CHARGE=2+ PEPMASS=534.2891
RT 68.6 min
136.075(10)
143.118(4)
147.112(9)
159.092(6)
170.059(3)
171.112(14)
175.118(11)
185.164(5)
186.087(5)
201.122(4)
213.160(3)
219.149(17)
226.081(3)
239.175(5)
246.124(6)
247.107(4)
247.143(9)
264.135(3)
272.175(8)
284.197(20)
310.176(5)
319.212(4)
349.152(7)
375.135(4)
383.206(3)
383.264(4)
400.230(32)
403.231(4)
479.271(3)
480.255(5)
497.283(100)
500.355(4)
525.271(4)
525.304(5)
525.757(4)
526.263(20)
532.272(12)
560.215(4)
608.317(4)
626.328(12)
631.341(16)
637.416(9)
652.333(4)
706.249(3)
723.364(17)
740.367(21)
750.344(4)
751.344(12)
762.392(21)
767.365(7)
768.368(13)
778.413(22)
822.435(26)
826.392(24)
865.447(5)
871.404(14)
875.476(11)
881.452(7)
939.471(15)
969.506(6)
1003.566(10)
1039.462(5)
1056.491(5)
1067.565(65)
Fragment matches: y1 (147.112) | y7 (826.392) | y8 (939.471) | y7-CH4SO (762.392) | y8-CH4SO (875.476) | p (1067.565) | imm W (159.092)
Suggested sequence: KLGFAAM[Oxidation]WK, 90%
PTMs: oxidation on M7; Calculated mass: 1066.5634 Da; Precursor mass error: +0.3 ppm; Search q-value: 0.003; Residues the ladder does not order: G3-W8
Probable co-eluting peptide: VALVYGQMNEPPGAR (3+), giving b2 (171.112) | y1 (175.118) | b3 (284.197) | b4 (383.264) | y4 (400.230) | y5 (497.283) | y6 (626.328) | y7 (740.367) | y8 (871.404) | y10 (1056.491)

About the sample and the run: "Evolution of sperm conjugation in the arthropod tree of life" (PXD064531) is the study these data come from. Spermatostyles microdissected from seminal vesicles, sperm removed, solubilised in Laemmli buffer, separated by SDS-PAGE into 4 slices, in-gel trypsin digestion; nanoLC C18 90 min gradient on Orbitrap Fusion Lumos, data-dependent top-20 CID MS/MS. Recorded for this sample: organism: Cuerna striata; material: spermatostyles (pooled from several males); extract: SDS-PAGE gel slice, in-gel tryptic digest; fraction: gel slice 3. The proteins had been digested by trypsin. Spectrometer: Orbitrap Fusion Lumos.